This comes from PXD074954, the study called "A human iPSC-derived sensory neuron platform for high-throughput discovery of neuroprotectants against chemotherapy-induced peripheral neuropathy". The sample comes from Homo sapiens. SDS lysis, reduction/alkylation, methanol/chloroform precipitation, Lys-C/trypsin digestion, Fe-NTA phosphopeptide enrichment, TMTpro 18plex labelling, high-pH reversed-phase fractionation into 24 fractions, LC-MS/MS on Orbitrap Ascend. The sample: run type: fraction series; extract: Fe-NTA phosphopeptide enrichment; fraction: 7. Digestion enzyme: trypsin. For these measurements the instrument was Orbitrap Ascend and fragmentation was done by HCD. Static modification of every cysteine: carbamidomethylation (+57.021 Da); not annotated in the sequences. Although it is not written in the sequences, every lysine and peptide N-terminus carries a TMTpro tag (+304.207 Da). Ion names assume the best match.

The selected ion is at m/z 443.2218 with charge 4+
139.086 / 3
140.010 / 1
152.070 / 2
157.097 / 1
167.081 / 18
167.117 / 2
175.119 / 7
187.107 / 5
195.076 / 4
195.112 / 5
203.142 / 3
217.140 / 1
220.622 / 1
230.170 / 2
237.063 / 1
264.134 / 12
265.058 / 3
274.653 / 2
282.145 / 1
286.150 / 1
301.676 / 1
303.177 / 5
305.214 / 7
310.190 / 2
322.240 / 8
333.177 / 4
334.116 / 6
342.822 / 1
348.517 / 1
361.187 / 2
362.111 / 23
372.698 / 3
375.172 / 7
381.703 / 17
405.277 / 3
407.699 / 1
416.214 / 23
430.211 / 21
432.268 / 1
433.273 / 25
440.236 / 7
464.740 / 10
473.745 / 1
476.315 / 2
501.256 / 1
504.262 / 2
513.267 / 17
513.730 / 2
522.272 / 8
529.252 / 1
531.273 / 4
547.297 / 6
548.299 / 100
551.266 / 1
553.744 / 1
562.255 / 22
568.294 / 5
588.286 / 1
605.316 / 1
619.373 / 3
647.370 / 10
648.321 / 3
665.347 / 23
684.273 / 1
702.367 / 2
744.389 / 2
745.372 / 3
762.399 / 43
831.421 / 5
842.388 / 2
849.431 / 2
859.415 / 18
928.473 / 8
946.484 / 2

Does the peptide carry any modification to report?
The answer is yes: phosphorylation on S6.

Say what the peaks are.
175.12: y(1); 303.18: y(2); 440.24: y(3); 220.62: y(3)++; 568.29: y(4); 665.35: y(5); 333.18: y(5)++; 762.40: y(6); 381.70: y(6)++; 513.73: y(8)++; 342.82: y(8)+++; 562.26: y(9)++; 375.17: y(9)+++; 433.27: b(1); 548.30: b(2); 647.37: b(3); 286.15: y(2)-NH3; 551.27: y(4)-NH3; 648.32: y(5)-NH3; 745.37: y(6)-NH3; 831.42: y(7)-H3PO4; 416.21: y(7)-H3PO4++; 928.47: y(8)-H3PO4; 464.74: y(8)-H3PO4++; 513.27: y(9)-H3PO4++; 553.74: y(9)-NH3++; 531.27: b(2)-NH3; 405.28: a(1); 619.37: a(3); 167.12: int. PP-CO; 195.11: int. PP; 237.06: int. PS[Phospho]-CO; 265.06: int. PS[Phospho]; 362.11: int. PPS[Phospho]; 588.29: int. PPQHQ; 684.27: int. PPS[Phospho]PPQ; 305.21: whole tag

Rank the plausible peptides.
QDVPPS[Phospho]PPQHQR
How sure: 0.99

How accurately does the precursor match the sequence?
Referenced to the computed m/z of 443.2218, the error is -0.1 ppm.

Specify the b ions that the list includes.
b1, b2 and b3.

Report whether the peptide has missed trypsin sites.
The peptide contains none.